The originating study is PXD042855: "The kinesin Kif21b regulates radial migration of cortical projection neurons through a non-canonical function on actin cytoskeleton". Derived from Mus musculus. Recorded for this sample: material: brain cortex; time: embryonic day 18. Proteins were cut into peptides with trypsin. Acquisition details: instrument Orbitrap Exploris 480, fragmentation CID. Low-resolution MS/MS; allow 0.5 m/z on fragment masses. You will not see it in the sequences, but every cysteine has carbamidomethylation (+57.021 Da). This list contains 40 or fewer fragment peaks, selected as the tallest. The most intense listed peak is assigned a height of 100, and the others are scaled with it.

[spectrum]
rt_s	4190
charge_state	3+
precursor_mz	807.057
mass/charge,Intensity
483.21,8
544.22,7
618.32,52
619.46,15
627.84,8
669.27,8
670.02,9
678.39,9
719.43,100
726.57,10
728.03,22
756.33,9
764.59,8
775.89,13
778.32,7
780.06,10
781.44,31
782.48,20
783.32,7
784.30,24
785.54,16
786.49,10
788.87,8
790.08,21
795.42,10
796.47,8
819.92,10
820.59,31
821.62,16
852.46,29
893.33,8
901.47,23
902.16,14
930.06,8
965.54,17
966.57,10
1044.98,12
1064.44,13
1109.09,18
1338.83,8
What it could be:
* LIEGCFEGYNATVLAYGQTGAGK 90%
Modifications: only the fixed ones; Theoretical neutral mass: 2418.1526 Da; Bonds covered: 8 of 22; Protein: Kinesin-like protein KIF21B (Kif21b, Q9QXL1); Residues: 71-93; Measured neutral mass: 2418.149 Da; Residues whose order the peaks leave open: L1-A11, Q18-T19, G20-K23
Annotated peaks:
y10^2 483.21
y6-NH3 544.22
y7 618.32
y7 iso1 619.46
b11^2 627.84
b12-H2O^2 669.27
b12^2 678.39
b13^2 728.03
y8 781.44
y8 iso1 782.48
b14^2 784.30
b15^2 819.92
y9 852.46
b16^2 901.47
b17^2 930.06
y10 965.54
y10 iso1 966.57
b19^2 1044.98